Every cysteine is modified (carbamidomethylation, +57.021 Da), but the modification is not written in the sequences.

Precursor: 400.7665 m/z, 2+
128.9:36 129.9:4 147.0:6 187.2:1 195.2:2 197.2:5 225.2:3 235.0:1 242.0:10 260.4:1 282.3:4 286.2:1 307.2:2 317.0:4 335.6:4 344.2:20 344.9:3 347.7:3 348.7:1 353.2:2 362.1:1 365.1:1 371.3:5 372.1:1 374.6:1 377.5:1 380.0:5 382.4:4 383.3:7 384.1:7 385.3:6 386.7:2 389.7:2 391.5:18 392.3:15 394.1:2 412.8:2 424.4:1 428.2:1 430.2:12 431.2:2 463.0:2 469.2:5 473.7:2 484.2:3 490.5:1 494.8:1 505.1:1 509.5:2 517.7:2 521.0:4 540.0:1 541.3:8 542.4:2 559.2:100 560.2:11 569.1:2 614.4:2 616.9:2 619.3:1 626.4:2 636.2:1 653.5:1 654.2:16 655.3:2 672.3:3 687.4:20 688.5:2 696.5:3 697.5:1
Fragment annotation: [(147.0, "y1"), (317.0, "y3"), (430.2, "y4"), (559.2, "y5"), (687.4, "y6"), (344.2, "y6 2+"), (242.0, "b2"), (371.3, "b3"), (484.2, "b4"), (541.3, "b5"), (654.2, "b6"), (128.9, "y1-H2O"), (225.2, "b2-NH3"), (391.5, "precursor-H2O 2+"), (372.1, "b3 iso1"), (431.2, "y4 iso1"), (542.4, "b5 iso1"), (560.2, "y5 iso1"), (655.3, "b6 iso1"), (688.5, "y6 iso1")]
Sequences that fit:
- LKELGLK - 0.98
Modifications: none
Chemical formula: C37H69N9O10
Monoisotopic mass: 799.5167 Da
Share of listed intensity explained: 68%
Bonds covered: 6 of 6
Observed mass: 799.518 Da

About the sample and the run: The sample derives from Akkermansia muciniphila ATCC BAA-835. Experimental condition: strain: Muc T (ATCC BAA-835); material: cells; genotype: wild type; medium: basal medium with 0.5% purified mucin; time: 15 h. Proteins were digested with trypsin. MS2 spectra: CID, acquired on LTQ Orbitrap. Expect fragment mass errors of up to 0.5 m/z.